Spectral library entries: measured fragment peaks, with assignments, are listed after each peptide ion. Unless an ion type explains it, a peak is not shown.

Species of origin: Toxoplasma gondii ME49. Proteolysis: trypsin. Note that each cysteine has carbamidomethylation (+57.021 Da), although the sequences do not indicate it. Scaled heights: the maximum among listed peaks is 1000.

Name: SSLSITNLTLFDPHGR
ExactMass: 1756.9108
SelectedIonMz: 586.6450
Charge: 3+
mzs: [147.076, 173.129, 175.071, 201.123, 216.098, 270.145, 357.178, 364.677, 375.188, 466.252, 528.284, 581.280, 635.832, 692.372, 728.349, 735.889, 841.431, 942.478, 1055.565]
intensities: [392, 344, 347, 225, 288, 369, 311, 209, 322, 1000, 234, 451, 178, 236, 609, 432, 427, 965, 325]
label: ["a2", "int SL-28", "b2", "int SL", "int TN", "b3-18", "b4-18", "y6^2", "b4", "y4", "y9^2", "y5", "y11^2", "y12^2", "y6", "y13^2", "y7", "y8", "y9"]
How sure: very strong, 99%